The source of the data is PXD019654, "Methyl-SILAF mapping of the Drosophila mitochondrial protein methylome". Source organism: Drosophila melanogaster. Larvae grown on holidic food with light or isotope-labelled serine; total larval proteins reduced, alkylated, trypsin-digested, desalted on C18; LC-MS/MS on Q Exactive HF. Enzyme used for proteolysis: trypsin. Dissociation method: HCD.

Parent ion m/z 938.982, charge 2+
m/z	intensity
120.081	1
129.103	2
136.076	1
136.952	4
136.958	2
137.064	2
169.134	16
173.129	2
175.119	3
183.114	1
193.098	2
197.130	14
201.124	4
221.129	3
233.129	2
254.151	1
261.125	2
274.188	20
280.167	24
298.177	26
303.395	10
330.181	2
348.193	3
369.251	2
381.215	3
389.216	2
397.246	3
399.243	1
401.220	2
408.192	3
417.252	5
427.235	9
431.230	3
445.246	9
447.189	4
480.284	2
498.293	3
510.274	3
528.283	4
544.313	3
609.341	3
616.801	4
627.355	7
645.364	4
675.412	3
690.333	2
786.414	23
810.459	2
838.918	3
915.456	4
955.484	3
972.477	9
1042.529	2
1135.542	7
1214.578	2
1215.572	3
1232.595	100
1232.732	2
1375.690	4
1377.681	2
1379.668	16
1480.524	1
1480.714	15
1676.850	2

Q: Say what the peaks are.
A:
120.08	imm(F)
136.08	imm(Y)
169.13	PV-CO internal
173.13	a2
175.12	y1
183.11	b2-H2O
197.13	PV internal
201.12	b2
233.13	PY-CO internal
261.13	PY internal
274.19	y2
280.17	b3-H2O
298.18	b3
330.18	VTF-H2O internal
348.19	VTF internal
369.25	a4
389.22	y3
397.25	b4
408.19	FPY internal
445.25	PVTF internal
447.19	PYGE internal
480.28	b5-H2O
498.29	b5
616.80	y11++
627.36	b6-H2O
645.36	b6
690.33	y12++
786.41	y7
838.92	y15++
915.46	y8
972.48	y9
1135.54	y10
1214.58	y11-H2O
1215.57	y11-NH3
1232.60	y11
1379.67	y12
1480.71	y13

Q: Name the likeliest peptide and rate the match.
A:
1. VTPVTFPYGEPTAQDVR (prob. 0.99)

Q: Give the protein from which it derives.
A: Large ribosomal subunit protein uL30m (mRpL30, Q8SYI9), residues 111 to 127.

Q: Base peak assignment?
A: The peak at m/z 1232.595 comes from y11, that is, the last 11 residues (PYGEPTAQDVR), charge 1+.

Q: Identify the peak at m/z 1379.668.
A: You are looking at y12 at m/z 1379.668, which corresponds to the last 12 residues (FPYGEPTAQDVR), charge 1+.